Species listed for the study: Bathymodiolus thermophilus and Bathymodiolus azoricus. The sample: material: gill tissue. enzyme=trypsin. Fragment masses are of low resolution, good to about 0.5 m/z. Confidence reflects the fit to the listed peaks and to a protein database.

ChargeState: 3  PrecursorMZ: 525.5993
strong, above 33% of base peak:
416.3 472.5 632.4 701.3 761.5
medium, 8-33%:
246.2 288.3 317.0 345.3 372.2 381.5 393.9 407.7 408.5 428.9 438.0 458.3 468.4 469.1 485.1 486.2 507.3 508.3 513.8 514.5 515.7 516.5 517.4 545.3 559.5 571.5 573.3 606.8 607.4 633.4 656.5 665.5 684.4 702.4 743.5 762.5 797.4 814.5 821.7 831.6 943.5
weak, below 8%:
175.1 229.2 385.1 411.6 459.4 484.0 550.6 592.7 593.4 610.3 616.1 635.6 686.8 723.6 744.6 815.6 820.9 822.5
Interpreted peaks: y1 +R 175.1, y2 +L 288.3, y3 +Q 416.3, y4 +E 545.3, y5 +S 632.4, y6 +E 761.5, y6(2+) 381.5, y7(2+) +I 438.0, y9(2+) +DQ 559.5, y10(2+) +I 616.1, y11(2+) +V 665.5, b2 +MN 246.2, b3 +V 345.3, b4 +I 458.3, b5 +D 573.3, b6 +Q 701.3, b7 +I 814.5, b7(2+) 407.7, b8 +E 943.5, b8(2+) 472.5, b9(2+) +S 515.7, y7-H2O(2+) 428.9, y11-H2O(2+) 656.5, b2-NH3 229.2, b10-H2O(2+) 571.5, b11-H2O(2+) 635.6, b4 iso1 459.4, y5 iso1 633.4, b6 iso1 702.4, y6 iso1 762.5, b7 iso1 815.6
Top candidate: MNVIDQIESEQLR (0.99)
Modifications: none; Elemental formula: C65H111N19O24S; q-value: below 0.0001; Residues whose order the peaks leave open: M1-N2